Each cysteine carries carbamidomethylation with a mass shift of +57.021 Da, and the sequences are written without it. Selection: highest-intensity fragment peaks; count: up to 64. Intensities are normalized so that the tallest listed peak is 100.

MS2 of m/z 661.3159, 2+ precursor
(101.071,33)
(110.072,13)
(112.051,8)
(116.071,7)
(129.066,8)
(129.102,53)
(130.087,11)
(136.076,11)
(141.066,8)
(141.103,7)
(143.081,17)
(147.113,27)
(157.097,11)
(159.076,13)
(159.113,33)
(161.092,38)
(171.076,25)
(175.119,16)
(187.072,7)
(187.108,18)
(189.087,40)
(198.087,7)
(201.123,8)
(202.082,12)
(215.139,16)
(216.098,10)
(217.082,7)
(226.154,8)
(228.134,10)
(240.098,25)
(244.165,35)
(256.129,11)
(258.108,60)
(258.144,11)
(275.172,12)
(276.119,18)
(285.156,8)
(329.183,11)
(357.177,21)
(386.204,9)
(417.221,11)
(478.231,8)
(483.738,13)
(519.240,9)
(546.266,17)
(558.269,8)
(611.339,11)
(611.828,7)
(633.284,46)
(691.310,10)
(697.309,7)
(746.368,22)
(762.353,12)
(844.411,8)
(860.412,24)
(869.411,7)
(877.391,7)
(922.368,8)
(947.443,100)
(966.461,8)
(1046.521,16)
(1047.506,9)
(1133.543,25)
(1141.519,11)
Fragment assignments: 101.071 imm. Q, 129.102 y1-H2O, 130.087 y1-NH3, 147.113 y1, 159.113 int(SV-CO), 161.092 a2, 171.076 b2-H2O, 187.108 int(SV), 189.087 b2, 202.082 int(SN), 228.134 int(NI), 258.108 b3-H2O, 258.144 y2-NH3, 275.172 y2, 276.119 b3, 357.177 b4-H2O, 386.204 y3-H2O, 519.240 y4, 558.269 y10-H2O++, 633.284 y5, 746.368 y6, 860.412 y7, 947.443 y8, 1046.521 y9, 1133.543 y10
Hits: {"TSSVSNINDEQK": "99%"}
Modifications: none; Calculated monoisotopic mass: 1320.6157 Da; Error: +1.1 ppm; Bond coverage: 9 of 11; From protein: Phospholipid-transporting ATPase IIB (GL50803_00101810, A8BCP4); Position in protein: 599-610; Measured neutral mass: 1320.617 Da; Residues the ladder does not order: T1-S2, D9-E10

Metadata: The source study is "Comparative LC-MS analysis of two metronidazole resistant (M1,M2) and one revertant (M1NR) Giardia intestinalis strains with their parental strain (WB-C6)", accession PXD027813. The sample comes from Giardia lamblia ATCC 50803. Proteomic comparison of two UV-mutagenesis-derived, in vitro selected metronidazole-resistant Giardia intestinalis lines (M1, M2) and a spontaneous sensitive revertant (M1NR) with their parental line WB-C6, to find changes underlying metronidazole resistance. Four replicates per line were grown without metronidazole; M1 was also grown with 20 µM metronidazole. Conditions of this sample: material: trophozoite cells; medium: TYI-S-33; strain: WB-C6; genotype: parental, metronidazole sensitive. Digestion of the proteins employed trypsin. Instrument and fragmentation method: Q Exactive Plus, HCD.